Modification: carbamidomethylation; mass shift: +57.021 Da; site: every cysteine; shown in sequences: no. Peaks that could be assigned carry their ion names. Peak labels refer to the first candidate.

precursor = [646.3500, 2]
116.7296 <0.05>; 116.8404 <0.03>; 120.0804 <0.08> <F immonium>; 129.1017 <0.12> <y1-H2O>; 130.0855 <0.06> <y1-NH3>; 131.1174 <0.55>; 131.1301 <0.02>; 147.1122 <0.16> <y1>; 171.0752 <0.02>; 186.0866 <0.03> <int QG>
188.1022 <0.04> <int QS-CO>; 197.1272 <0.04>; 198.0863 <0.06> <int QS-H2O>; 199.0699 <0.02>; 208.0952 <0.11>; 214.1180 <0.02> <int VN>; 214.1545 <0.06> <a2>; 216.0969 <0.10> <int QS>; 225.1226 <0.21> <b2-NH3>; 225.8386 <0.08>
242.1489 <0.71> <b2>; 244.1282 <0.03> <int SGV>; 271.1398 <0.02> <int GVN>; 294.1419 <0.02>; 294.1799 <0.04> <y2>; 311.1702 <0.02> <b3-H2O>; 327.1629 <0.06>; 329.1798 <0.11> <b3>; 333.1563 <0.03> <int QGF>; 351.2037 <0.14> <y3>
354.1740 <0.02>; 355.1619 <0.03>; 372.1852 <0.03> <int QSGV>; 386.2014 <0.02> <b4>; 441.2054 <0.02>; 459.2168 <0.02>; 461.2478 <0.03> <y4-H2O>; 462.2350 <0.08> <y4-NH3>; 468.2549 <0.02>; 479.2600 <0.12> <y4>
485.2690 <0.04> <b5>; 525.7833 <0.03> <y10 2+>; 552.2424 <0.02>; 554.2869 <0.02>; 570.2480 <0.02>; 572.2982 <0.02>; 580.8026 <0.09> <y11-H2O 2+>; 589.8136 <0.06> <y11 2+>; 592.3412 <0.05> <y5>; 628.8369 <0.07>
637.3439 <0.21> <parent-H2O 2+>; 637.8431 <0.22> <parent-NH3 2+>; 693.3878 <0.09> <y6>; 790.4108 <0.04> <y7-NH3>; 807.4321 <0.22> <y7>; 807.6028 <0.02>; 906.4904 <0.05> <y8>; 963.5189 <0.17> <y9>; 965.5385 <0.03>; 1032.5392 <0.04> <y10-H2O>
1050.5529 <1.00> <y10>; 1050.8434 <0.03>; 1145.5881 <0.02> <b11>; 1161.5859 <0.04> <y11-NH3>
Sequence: LQSGVNTLQGFK (almost certain, 99%)
Monoisotopic mass: 1290.6932 Da
Precursor error: -6.0 ppm
Intensity explained: 78%
Cleavages seen: 11 of 11

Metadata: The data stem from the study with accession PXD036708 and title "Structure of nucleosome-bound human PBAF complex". Sample organism: Homo sapiens. Sample conditions: strain: Expi293F; material: purified recombinant PBAF complex bound to acetylated nucleosome; treatment: DSS cross-linking with ADP-BeF3. Digest: trypsin. Fragmentation was carried out by HCD, with Q Exactive as the instrument.